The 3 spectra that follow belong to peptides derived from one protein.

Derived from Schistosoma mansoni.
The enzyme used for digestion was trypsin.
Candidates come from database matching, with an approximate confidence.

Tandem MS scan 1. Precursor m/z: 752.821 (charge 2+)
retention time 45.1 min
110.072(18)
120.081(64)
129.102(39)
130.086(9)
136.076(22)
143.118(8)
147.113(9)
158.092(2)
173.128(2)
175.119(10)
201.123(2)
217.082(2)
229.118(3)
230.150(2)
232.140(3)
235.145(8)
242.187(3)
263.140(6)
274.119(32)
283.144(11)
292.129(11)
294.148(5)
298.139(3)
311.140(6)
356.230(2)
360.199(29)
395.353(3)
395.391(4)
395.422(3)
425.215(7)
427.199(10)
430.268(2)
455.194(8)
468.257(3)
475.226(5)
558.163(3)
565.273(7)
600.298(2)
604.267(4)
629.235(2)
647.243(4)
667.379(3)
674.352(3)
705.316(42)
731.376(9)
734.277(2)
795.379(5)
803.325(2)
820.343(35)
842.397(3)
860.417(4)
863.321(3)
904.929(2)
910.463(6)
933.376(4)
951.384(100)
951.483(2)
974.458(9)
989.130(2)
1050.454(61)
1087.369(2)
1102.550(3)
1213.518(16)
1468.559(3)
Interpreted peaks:
175.119: y1
232.140: y2
360.199: y3
475.226: y4
604.267: y5
705.316: y6
820.343: y7
951.384: y8
1050.454: y9
1213.518: y10
292.129: b3
455.194: b4
158.092: y1-NH3
933.376: y8-H2O
274.119: b3-H2O
427.199: a4
217.082: DT internal
235.145: YV-CO internal
263.140: YV internal
283.144: FY-CO internal
311.140: FY internal
120.081: F immonium
136.076: Y immonium
Rank 1: GSFYVMDTEDQGR - secure, 99%

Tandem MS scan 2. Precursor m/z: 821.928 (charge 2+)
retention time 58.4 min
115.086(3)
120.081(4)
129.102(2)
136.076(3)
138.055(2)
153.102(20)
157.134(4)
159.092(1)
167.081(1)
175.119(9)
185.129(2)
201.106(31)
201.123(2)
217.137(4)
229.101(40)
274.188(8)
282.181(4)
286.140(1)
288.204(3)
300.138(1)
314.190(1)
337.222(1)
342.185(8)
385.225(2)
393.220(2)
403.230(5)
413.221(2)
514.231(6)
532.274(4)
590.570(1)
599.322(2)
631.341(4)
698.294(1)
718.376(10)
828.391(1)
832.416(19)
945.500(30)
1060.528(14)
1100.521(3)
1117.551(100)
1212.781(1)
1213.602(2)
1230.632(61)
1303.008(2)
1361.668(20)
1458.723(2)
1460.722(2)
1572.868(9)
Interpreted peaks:
175.119: y1
274.188: y2
403.230: y3
532.274: y4
631.341: y5
718.376: y6
832.416: y7
945.500: y8
1060.528: y9
1117.551: y10
1230.632: y11
1361.668: y12
1458.723: y13
185.129: b2
282.181: b3
413.221: b4
1100.521: y10-NH3
1213.602: y11-NH3
157.134: a2
385.225: a4
201.106: PM-CO internal
229.101: PM internal
286.140: IGD internal
300.138: APM internal
342.185: PMI internal
514.231: PMIGD internal
Rank 1: LAPMIGDLNSVEEVR - secure, 99%

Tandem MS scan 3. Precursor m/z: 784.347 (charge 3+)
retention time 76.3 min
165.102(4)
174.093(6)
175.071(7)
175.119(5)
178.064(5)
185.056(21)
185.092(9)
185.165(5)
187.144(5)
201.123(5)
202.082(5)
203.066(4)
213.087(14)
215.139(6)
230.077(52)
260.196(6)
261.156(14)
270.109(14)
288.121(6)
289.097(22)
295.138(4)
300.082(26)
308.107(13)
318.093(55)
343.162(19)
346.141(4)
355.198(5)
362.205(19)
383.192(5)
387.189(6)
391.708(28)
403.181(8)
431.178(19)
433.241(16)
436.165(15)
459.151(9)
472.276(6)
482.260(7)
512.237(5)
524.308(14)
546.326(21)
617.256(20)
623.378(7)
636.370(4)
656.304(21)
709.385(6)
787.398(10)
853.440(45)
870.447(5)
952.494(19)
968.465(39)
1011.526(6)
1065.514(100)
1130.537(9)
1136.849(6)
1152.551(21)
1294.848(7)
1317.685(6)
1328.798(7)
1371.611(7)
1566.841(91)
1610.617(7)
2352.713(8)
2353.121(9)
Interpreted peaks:
261.156: y3
362.205: y4
433.241: y5
546.326: y6
709.385: y7
355.198: y7^2
853.440: y9
968.465: y10
1065.514: y11
1152.551: y12
203.066: b2
318.093: b3
431.178: b4
617.256: b5
185.056: b2-H2O
300.082: b3-H2O
175.071: a2
403.181: a4
185.092: SP internal
213.087: PD internal
270.109: PDG internal
289.097: C[+57.0215]Q internal
308.107: FC[+57.0215] internal
436.165: FC[+57.0215]Q internal
Rank 1: DSDLWFC[+57.0215]QFSPDGSYLATGGK - secure, 99%

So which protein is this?
Putative wd-repeat protein (A0A3Q0KRS2).

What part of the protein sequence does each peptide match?
LAPMIGDLNSVEEVR (93-107), DSDLWFCQFSPDGSYLATGGK (254-274), GSFYVMDTEDQGR (366-378).

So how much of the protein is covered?
The covered part amounts to 49 of 1023 residues (5%).